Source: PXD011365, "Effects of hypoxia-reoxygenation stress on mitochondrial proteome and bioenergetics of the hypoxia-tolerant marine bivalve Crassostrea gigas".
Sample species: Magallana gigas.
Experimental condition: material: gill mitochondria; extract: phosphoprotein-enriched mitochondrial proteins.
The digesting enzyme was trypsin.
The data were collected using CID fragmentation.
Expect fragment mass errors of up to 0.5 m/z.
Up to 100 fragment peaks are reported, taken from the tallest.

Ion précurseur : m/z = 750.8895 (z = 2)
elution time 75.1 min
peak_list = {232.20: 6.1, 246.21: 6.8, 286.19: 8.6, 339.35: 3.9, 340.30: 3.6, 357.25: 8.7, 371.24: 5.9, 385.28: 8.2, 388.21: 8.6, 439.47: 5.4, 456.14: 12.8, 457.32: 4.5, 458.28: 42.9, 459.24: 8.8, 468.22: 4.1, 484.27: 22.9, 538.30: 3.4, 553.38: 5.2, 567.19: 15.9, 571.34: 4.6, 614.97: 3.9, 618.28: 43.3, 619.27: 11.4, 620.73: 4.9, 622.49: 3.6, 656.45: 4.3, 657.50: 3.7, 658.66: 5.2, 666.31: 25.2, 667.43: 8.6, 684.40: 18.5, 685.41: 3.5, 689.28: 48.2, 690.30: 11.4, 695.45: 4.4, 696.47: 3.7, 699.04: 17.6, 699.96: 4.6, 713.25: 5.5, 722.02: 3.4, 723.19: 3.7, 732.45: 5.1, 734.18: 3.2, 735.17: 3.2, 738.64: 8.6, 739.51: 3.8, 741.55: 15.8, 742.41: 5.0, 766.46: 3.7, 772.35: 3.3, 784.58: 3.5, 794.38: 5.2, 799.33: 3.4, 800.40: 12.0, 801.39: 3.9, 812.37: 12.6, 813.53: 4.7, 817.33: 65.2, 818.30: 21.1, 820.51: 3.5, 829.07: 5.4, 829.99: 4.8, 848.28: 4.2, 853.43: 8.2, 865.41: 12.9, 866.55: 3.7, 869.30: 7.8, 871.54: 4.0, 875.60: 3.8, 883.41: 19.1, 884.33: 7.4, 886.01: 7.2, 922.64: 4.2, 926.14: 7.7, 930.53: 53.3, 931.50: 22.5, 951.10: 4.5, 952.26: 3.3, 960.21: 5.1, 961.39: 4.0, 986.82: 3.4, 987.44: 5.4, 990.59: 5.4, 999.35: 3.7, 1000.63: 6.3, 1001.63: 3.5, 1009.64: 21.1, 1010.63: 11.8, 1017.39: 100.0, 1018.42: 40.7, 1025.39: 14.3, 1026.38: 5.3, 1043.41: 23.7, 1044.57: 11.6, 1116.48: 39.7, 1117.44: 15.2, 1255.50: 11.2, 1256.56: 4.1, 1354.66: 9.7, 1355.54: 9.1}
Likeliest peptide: LGDVVSIQAC(+57.02)PDVK
Assignment confidence: 99%
Modified residues: carbamidomethylation on C10
Error: -0.6 ppm
Cleavages seen: 10 of 13
Observed mass: 1499.764 Da
Order taken from the database: L1-D3, P11-D12
What each peak is:
mz,ion
246.21,y2+
286.19,b3+
357.25,a4+
385.28,b4+
456.14,a5+
458.28,y4+
459.24,y4+ iso1
484.27,b5+
553.38,b6-H2O+
571.34,b6+
618.28,y5+
619.27,y5+ iso1
666.31,b7-H2O+
667.43,b7-H2O+ iso1
684.40,b7+
685.41,b7+ iso1
689.28,y6+
690.30,y6+ iso1
794.38,b8-H2O+
799.33,y7-H2O+
800.40,y7-NH3+
801.39,y7-NH3+ iso1
812.37,b8+
813.53,b8+ iso1
817.33,y7+
818.30,y7+ iso1
865.41,b9-H2O+
883.41,b9+
884.33,b9+ iso1
930.53,y8+
931.50,y8+ iso1
999.35,y9-H2O+
1017.39,y9+
1018.42,y9+ iso1
1025.39,b10-H2O+
1043.41,b10+
1044.57,b10+ iso1
1116.48,y10+
1117.44,y10+ iso1
1255.50,b12+
1256.56,b12+ iso1
1354.66,b13+
1355.54,b13+ iso1